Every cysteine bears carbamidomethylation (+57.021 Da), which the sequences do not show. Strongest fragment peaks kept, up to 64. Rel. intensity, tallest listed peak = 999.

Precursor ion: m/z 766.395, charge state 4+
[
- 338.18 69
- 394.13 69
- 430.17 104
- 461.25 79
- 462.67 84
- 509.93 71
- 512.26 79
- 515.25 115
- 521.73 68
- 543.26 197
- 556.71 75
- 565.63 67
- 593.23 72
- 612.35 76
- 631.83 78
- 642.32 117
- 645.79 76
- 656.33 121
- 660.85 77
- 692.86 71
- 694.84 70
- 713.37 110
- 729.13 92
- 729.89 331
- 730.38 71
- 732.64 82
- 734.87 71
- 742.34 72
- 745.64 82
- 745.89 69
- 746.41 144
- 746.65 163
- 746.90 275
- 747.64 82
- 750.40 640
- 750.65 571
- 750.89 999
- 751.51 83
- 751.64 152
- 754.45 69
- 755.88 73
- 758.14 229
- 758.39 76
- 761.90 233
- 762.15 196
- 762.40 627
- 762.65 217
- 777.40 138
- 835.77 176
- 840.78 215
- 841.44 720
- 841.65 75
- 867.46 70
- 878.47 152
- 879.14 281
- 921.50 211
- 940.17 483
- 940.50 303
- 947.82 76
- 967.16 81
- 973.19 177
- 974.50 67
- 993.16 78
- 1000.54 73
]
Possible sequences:
- M[Oxidation]PGQIGGLRVEEVQQIYIDGRPTGGTFK (uncertain)
Measured neutral mass: 3061.551 Da
Interpreted peaks: 656.33 is y12^2 | 840.78 is y23^3 | 878.47 is y24^3 | 940.17 is y26^3 | 430.17 is b4 | 543.26 is b5 | 642.32 is b12^2 | 755.88 is b14^2 | 867.46 is b16-H2O^2 | 750.40 is precursor-CH4SO^4 | 761.90 is precursor-H2O^4 | 750.65 is precursor-CH4SO^4 isotope | 762.15 is precursor-H2O^4 isotope

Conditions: Sample: Mycobacterium phage Bxb1. Experimental condition: material: purified phage particles; extract: SDS lysate, S-trap tryptic digest. Protease for the digest: trypsin. Measurements were performed with timsTOF Pro 2 as the instrument.